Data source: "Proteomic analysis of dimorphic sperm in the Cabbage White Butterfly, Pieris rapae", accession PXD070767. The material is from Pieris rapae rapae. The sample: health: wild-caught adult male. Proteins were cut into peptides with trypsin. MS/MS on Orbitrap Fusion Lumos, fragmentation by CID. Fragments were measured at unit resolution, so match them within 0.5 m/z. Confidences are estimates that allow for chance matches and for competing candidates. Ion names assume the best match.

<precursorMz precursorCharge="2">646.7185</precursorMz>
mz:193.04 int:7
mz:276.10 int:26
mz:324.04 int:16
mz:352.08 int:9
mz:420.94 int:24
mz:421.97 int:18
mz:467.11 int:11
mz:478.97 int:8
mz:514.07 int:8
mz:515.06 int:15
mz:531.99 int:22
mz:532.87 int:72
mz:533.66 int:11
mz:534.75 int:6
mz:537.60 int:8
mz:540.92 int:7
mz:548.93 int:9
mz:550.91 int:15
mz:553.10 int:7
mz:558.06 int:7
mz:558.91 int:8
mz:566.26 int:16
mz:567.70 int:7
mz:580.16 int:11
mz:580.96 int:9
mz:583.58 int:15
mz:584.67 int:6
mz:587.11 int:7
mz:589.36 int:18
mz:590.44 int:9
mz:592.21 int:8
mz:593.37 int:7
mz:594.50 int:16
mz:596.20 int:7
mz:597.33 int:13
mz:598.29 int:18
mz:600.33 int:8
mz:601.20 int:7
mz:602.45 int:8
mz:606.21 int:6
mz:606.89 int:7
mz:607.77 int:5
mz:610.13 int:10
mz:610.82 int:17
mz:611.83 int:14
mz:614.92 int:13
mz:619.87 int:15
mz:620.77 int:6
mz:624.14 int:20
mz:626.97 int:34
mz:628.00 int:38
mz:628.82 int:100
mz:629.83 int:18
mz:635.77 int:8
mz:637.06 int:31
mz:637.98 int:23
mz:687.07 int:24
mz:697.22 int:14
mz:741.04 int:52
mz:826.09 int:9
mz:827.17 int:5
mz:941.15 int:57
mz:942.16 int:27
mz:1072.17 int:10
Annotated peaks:
a1	193.04
a2	324.04
b2	352.08
b3	467.11
b4	596.20
y5	697.22
y6	826.09
y6 M+1	827.17
y7	941.15
y7 M+1	942.16
y8	1072.17
Ranking:
1) [Carbamidomethyl]-YMDEC[Carbamidomethyl]DSC[Carbamidomethyl]R, probability 40%
Precursor neutral mass: 1291.422 Da